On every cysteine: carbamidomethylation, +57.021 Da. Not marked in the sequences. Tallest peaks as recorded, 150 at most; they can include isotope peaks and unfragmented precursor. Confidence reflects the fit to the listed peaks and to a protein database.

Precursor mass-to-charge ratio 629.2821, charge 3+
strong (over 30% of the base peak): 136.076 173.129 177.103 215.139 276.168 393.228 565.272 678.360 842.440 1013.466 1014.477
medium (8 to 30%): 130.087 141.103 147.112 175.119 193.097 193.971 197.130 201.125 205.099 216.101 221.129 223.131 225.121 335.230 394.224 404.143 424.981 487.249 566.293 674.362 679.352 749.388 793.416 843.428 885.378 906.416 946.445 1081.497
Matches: {"SINTACSSSNDAIGDAFR": "90%"}
PTMs: only the fixed ones
Elemental formula: C75H120N24O31S
Monoisotopic mass: 1884.8272 Da
Share of listed intensity explained: 30%
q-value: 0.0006
Source protein: 3-oxoacyl-[acyl-carrier-protein] synthase 2 (fabF, A0A0H2ZMK1)
Organism: Streptococcus pneumoniae
Neutral mass: 1884.824 Da
Order not fixed by the main ion series: S1-I2, N3-A5, C6-D11, G14-D15, A16-F17
Annotated peaks: 175.119: y1+, 393.228: y3+, 565.272: y5+, 678.360: y6+, 749.388: y7+, 201.125: b2+, 487.249: b5+, 173.129: a2+, 404.143: SSND internal

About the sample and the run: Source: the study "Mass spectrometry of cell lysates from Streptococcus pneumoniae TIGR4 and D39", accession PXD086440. The study covers Streptococcus pneumoniae TIGR4 and Streptococcus pneumoniae D39. Sample conditions: strain: TIGR4; genotype: wild type; material: cell lysate; extract: size-exclusion fractions 4-5, >10 kDa, SDS-PAGE band. The sample was digested using trypsin. Mass spectrometer: Q Exactive HF.